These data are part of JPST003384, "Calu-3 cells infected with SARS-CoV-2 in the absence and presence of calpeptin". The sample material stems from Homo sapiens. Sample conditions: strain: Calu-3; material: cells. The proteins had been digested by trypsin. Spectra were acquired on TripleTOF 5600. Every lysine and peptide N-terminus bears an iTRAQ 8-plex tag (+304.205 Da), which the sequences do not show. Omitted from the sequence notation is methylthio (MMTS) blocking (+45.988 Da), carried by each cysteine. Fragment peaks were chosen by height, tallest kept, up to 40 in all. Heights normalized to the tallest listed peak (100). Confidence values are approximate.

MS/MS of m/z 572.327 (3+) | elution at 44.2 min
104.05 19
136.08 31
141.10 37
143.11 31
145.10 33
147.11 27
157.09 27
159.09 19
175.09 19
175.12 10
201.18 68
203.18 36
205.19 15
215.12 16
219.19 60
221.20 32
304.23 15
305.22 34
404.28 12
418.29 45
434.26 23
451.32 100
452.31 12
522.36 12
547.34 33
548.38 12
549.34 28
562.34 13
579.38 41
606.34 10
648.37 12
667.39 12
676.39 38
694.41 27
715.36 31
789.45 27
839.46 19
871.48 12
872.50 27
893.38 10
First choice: LEELTMDGAK (prob. 90%)
Formula: C60[13C]14H127N17[15N]2O24S; Backbone bonds with an ion: 8 of 9; Species: Homo sapiens; Precursor neutral mass: 1713.959 Da
Fragment matches: 451.32 [y1+]; 522.36 [y2+]; 579.38 [y3+]; 694.41 [y4+]; 418.29 [b1+]; 547.34 [b2+]; 676.39 [b3+]; 789.45 [b4+]; 562.34 [y3-NH3+]; 872.50 [b5-H2O+]; 104.05 [immonium M]; 305.22 [cleaved tag]